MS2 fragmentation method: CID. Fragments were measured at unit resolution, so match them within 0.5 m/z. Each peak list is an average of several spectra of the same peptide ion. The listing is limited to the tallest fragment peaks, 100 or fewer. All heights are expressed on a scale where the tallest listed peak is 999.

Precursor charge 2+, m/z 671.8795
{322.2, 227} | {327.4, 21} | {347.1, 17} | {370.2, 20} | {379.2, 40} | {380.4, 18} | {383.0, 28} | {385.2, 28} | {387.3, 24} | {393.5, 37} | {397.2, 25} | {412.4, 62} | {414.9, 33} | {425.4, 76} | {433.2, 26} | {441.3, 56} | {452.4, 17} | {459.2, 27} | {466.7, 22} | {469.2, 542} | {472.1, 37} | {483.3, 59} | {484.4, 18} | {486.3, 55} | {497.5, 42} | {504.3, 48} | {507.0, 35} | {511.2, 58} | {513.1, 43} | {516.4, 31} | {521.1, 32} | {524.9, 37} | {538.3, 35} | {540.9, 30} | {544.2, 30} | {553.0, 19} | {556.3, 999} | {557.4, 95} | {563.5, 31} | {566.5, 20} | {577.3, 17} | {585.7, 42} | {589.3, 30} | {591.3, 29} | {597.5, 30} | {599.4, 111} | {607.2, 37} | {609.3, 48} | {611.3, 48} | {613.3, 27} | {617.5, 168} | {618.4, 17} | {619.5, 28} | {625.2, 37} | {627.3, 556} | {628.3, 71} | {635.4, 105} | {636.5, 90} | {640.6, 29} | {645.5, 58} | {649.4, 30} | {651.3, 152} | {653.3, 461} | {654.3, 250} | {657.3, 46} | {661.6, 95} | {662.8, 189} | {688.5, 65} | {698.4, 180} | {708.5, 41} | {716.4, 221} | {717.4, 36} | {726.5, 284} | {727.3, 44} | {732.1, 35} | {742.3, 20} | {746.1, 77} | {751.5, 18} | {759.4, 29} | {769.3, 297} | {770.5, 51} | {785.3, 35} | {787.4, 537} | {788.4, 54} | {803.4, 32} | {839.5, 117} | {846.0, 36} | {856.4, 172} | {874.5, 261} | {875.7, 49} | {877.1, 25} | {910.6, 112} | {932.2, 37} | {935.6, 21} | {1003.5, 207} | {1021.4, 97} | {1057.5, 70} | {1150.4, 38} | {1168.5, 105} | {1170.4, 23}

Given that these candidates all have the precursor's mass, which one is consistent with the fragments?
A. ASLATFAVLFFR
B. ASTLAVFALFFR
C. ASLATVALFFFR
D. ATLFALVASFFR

Answer: D
Matched b and y ions by option: 8 for A, 7 for B, 7 for C and 19 for D.

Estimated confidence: near certain, 99%
Marked peaks:
y2+: 322.2
b4+: 433.2
y3+: 469.2
b5-H2O+: 486.3
b5+: 504.3
y4-H2O+: 538.3
y4+: 556.3
y4+ isotope: 557.4
b6-H2O+: 599.4
y5-H2O+: 609.3
b6+: 617.5
b6+ isotope: 618.4
y5+: 627.3
y5+ isotope: 628.3
p-H2O++: 662.8
b7-H2O+: 698.4
b7+: 716.4
b7+ isotope: 717.4
y6+: 726.5
b8+: 787.4
b8+ isotope: 788.4
y7+: 839.5
b9-H2O+: 856.4
b9+: 874.5
y8+: 910.6
b10-H2O+: 1003.5
b10+: 1021.4
y9+: 1057.5
b11+: 1168.5